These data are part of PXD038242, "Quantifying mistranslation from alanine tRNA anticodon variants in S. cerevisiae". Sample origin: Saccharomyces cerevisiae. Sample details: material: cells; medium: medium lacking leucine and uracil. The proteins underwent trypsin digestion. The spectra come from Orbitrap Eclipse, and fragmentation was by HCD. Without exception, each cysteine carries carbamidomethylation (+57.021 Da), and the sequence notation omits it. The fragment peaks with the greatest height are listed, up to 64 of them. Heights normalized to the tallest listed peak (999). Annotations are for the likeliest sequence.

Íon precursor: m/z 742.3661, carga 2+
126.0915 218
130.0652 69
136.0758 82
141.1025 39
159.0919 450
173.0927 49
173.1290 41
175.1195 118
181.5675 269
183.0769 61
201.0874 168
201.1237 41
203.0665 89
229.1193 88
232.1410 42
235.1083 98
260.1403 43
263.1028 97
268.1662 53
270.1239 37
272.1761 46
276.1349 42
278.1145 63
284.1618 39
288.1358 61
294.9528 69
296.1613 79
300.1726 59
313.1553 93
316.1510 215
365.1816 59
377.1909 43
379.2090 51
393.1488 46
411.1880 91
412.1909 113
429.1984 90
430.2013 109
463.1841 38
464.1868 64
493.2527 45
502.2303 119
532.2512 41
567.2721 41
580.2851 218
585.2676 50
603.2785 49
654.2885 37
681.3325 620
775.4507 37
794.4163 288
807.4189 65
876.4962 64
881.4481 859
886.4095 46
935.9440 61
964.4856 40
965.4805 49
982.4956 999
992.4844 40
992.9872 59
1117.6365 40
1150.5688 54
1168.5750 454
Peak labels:
175.1195 → y1+ +R
232.1410 → y2+ +G
379.2090 → y3+ +F
493.2527 → y4+ +N
580.2851 → y5+ +S
681.3325 → y6+ +T
794.4163 → y7+ +I
881.4481 → y8+ +S
982.4956 → y9+ +T
1168.5750 → y10+ +W
203.0665 → b2+ +SD
316.1510 → b3+ +I
502.2303 → b4+ +W
603.2785 → b5+ +T
964.4856 → y9-H2O+
1150.5688 → y10-H2O+
585.2676 → b5-H2O+
173.1290 → internal-SI-CO
201.1237 → internal-SI
229.1193 → internal-DI
260.1403 → internal-WT-CO
270.1239 → internal-WT-H2O
272.1761 → internal-IW-CO
288.1358 → internal-WT
300.1726 → internal-IW
159.0919 → imm W
965.4805 → y9-H2O+ iso1
Proposed peptides:
#1 SDIWTSITSNFGR (99%)
Calculated mass: 1482.7103 Da
Mass error: +4.9 ppm
Bond coverage: 11 of 12
Protein match: Synchronized import protein 1 (SYO1, Q07395)
Residues: 119-131
Species: Saccharomyces cerevisiae
Order not shown by the fragments: S1-D2